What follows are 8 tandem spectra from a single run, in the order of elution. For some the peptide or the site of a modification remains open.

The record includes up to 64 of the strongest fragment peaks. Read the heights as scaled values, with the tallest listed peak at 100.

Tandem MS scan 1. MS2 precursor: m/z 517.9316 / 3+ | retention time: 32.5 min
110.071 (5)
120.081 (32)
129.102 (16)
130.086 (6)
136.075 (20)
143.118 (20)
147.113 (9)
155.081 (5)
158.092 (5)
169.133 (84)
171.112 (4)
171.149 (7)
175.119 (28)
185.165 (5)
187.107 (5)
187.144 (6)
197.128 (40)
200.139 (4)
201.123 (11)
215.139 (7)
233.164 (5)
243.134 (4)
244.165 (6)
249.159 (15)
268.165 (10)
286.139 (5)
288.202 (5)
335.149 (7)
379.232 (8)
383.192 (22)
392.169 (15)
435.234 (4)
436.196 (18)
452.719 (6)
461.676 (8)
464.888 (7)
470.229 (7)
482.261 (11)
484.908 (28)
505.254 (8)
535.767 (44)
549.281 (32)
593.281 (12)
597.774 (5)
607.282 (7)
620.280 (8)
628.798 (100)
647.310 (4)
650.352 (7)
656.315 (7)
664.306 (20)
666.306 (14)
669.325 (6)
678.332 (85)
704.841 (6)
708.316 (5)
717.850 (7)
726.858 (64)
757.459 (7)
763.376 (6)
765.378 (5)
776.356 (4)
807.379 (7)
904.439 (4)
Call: unidentified
Neutral mass: 1550.773 Da

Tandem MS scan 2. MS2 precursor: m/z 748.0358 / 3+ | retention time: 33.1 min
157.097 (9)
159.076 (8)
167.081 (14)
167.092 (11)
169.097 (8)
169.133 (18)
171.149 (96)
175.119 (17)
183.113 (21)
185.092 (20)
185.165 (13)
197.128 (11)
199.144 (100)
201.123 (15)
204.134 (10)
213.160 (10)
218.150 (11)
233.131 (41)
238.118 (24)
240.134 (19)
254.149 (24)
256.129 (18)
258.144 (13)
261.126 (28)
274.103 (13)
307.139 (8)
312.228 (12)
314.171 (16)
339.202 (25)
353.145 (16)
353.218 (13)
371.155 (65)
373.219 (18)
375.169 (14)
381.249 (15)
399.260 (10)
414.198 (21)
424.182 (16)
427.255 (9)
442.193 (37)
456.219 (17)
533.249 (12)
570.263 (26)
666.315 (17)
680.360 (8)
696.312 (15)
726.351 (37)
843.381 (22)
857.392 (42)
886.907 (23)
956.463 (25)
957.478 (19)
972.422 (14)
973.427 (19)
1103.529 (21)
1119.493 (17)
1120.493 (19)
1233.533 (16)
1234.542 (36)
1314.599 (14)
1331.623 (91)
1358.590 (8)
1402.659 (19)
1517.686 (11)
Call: VVISAPSADAPMFVMGVNHDK[+57.0215]
Conf.: toss-up, 50%
Close rivals: VVISAPSADAPMFVMGVNH[+57.0215]DK, long shot, 25%
Same sequence; the site is what is uncertain.
Neutral mass: 2241.086 Da
Matched peaks, taking the likeliest candidate:
157.097 int(GV)
159.076 int(SA)
167.081 int(PS-H2O)
169.097 int(AP)
171.149 a2
183.113 int(IS-H2O)
185.092 int(PS)
185.165 int(VI-CO)
199.144 b2
201.123 int(IS)
204.134 y1
213.160 int(VI)
238.118 int(SAP-H2O)
256.129 int(SAP)
274.103 int(SAD)
312.228 b3
371.155 int(PSAD)
381.249 b4-H2O
399.260 b4
442.193 int(PSADA)
456.219 y3
570.263 y4
666.315 y11^2
726.351 y6
857.392 y7
886.907 y16^2
956.463 y8
1103.529 y9
1314.599 y11-NH3
1331.623 y11
1402.659 y12
1517.686 y13

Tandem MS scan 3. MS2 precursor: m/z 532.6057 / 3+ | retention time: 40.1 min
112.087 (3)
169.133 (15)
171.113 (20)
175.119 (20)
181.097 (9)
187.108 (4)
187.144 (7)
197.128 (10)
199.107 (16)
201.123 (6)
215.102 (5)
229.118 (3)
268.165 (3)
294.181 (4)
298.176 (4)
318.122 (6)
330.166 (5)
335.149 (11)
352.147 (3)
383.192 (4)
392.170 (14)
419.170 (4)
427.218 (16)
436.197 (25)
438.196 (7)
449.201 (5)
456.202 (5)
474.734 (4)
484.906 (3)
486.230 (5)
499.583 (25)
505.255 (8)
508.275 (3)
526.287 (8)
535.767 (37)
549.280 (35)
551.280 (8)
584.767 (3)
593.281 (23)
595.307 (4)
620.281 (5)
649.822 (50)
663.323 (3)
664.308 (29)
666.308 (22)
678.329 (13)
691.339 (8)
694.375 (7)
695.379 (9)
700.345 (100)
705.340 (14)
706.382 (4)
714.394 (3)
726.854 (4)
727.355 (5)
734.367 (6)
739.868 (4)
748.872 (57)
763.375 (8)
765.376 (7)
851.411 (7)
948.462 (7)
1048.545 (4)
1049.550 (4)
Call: unidentified
Neutral mass: 1594.795 Da

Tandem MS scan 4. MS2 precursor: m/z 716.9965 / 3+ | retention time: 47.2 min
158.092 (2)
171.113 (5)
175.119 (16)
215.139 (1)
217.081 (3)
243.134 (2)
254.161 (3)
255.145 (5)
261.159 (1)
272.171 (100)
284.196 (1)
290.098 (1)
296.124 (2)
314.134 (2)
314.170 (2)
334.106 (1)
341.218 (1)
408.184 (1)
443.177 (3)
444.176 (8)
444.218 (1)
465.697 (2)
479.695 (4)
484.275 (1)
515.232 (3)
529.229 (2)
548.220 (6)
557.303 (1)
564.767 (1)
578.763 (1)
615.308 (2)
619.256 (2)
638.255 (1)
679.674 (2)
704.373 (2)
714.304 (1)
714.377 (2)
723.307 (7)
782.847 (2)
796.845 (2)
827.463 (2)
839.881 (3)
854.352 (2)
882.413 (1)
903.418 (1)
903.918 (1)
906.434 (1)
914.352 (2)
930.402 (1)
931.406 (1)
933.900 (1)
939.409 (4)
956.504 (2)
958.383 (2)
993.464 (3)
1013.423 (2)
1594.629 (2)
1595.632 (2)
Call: GILGYTEDAVVSSDFIGDPR, carrying a calcium ion in place of two protons (+37.947 Da) at an undetermined site
Conf.: very likely, 90%
Neutral mass: 2147.968 Da
Matched peaks:
158.092 y1-NH3
171.113 b2
175.119 y1
254.161 y2-H2O
255.145 y2-NH3
261.159 int(FI)
272.171 y2
284.196 b3
290.098 int(SSD)
341.218 b4
444.218 y4
557.303 y5
704.373 y6
906.434 y8
958.383 b9
993.464 y9

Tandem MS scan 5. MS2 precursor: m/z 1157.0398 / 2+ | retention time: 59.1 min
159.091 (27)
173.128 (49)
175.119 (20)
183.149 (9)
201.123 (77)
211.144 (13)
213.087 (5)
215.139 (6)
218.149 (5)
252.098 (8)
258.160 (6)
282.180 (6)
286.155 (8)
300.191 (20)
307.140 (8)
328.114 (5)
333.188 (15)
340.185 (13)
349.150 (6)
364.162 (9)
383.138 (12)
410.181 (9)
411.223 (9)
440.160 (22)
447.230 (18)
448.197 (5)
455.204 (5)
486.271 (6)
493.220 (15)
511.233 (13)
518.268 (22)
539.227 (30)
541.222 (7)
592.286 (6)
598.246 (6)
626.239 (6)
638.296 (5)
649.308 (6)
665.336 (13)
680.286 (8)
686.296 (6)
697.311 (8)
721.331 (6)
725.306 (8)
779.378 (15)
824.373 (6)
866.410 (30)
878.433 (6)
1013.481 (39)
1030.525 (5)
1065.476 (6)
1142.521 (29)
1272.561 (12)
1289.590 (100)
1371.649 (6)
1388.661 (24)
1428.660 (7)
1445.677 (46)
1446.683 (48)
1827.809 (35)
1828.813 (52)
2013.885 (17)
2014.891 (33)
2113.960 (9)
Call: TVVWN[-17.0265]GPMGVFEFSNFANGTR
Conf.: likely, 70%
Neutral mass: 2312.065 Da
Matched peaks:
159.091 immonium W
173.128 a2
175.119 y1
201.123 b2
252.098 int(N[-17.0265]GP)
258.160 int(VW-CO)
282.180 b3-H2O
286.155 int(VW)
300.191 b3
333.188 y3
349.150 int(FSN)
383.138 int(N[-17.0265]GPM)
447.230 y4
486.271 b4
518.268 y5
665.336 y6
779.378 y7
866.410 y8
1013.481 y9
1142.521 y10
1272.561 y11-NH3
1289.590 y11
1388.661 y12
1428.660 y13-NH3
1445.677 y13
1446.683 y13 isotope
1827.809 y17
1828.813 y17 isotope
2013.885 y18
2014.891 y18 isotope

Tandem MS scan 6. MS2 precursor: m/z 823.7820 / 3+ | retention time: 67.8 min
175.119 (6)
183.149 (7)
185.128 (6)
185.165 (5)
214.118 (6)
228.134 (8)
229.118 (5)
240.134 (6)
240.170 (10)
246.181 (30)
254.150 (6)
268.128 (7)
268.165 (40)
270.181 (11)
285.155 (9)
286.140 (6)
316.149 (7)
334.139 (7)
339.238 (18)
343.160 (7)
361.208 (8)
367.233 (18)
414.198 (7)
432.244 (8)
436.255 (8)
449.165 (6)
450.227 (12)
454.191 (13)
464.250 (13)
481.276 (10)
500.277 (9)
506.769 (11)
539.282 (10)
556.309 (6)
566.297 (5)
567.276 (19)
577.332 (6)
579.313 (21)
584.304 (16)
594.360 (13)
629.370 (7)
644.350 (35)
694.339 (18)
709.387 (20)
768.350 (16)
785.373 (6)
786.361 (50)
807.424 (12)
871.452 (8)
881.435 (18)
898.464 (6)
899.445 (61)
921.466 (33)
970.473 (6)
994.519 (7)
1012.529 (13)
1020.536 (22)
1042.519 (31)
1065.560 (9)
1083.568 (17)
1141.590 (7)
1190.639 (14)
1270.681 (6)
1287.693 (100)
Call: QGVQ[+0.9840]GISDLIAVPGLVNLDFADVK
Conf.: very likely, 85%
Close rivals: Q[+0.9840]GVQGISDLIAVPGLVNLDFADVK, long shot, 10%
Same sequence; the site is what is uncertain.
PTMs: deamidation on Q4; Neutral mass: 2468.324 Da
Matched peaks, taking the likeliest candidate:
185.128 int(IA)
214.118 int(VN)
228.134 int(NL)
229.118 int(VQ[+0.9840])
246.181 y2
254.150 int(VPG)
268.128 b3-NH3
268.165 int(AVP)
270.181 int(GLV)
285.155 b3
286.140 int(GVQ[+0.9840])
316.149 int(ISD)
334.139 int(DFA)
343.160 int(NLD)
361.208 y3
367.233 int(VPGL)
414.198 b4
432.244 y4
449.165 int(DFAD)
454.191 b5-NH3
481.276 int(PGLVN)
556.309 a6
566.297 b6-H2O
567.276 b6-NH3
579.313 y5
584.304 b6
594.360 int(PGLVNL)
644.350 y12^2
694.339 y6
768.350 b8-H2O
786.361 b8
807.424 y7
871.452 a9
881.435 b9-H2O
899.445 b9
921.466 y8
994.519 b10-H2O
1012.529 b10
1020.536 y9
1065.560 b11-H2O
1083.568 b11
1190.639 y11
1287.693 y12

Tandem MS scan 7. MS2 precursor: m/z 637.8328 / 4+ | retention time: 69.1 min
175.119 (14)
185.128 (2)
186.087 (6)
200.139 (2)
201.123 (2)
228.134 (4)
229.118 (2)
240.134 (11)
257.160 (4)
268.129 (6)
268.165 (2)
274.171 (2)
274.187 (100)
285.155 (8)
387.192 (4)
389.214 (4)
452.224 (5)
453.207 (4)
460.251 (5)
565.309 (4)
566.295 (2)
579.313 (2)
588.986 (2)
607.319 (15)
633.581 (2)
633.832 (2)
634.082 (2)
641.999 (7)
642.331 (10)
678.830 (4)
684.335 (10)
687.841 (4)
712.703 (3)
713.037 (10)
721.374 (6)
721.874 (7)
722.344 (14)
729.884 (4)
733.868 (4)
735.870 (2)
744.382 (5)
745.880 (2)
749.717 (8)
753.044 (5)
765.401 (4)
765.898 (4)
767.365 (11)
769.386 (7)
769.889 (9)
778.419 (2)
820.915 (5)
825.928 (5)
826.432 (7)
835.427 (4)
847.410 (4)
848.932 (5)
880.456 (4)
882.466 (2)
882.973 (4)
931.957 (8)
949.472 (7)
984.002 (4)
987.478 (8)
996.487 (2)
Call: unassigned
Neutral mass: 2547.302 Da

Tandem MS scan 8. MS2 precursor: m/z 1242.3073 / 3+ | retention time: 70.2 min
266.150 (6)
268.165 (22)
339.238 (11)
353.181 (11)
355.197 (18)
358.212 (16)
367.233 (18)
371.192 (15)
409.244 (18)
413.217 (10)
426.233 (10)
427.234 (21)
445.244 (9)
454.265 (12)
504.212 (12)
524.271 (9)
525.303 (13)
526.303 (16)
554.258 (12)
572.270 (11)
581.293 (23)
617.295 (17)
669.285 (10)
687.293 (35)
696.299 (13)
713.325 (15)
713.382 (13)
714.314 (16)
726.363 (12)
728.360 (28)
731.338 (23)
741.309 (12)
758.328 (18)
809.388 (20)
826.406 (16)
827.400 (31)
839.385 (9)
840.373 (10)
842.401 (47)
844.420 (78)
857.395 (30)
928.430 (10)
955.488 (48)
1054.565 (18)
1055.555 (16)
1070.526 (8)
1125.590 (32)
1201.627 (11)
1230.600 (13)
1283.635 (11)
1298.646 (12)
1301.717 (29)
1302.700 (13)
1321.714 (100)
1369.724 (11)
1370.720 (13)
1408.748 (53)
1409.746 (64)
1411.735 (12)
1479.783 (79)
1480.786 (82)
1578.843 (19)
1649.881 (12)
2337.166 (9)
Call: MAATELNLPFLSVPTATSNDAVASPVAVINFGDYVK picked at isotope +2
Conf.: very likely, 85%
Close rivals: MAATELNLPFLSVPTATSN[+0.9840]DAVASPVAVINFGDYVK picked at isotope +1, long shot, 15%
Deamidation and a 13C precursor both add about 1 Da.
PTMs: none; Neutral mass: 3723.900 Da (M+2 peak)
Matched peaks, taking the likeliest candidate:
268.165 int(PVA)
355.197 int(VASP)
358.212 int(LPF)
367.233 int(PVAV)
371.192 int(PTAT)
409.244 y3
445.244 int(PFLS)
504.212 b5
524.271 y4
572.270 int(PTATSN)
581.293 y5
617.295 b6
713.325 b7-H2O
714.314 b7-NH3
728.360 y6
731.338 b7
826.406 b8-H2O
827.400 b8-NH3
842.401 y7
844.420 b8
955.488 y8
1054.565 y9
1070.526 b10-H2O
1125.590 y10
1201.627 b11
1321.714 y12
1369.724 b13-H2O
1370.720 b13-H2O isotope
1408.748 y13
1409.746 y13 isotope
1479.783 y14
1480.786 y14 isotope
1578.843 y15
1649.881 y16

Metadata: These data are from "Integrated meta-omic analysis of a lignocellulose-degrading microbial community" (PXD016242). Recorded for this sample: organism: SEM1b microbial consortium (Ruminiclostridium thermocellum, Coprothermobacter proteolyticus, Methanothermobacter thermautotrophicus and others); material: cells from culture; medium: spruce cellulose medium; time: 13 h. Digestion protease: trypsin. MS2 spectra: HCD, acquired on Q Exactive.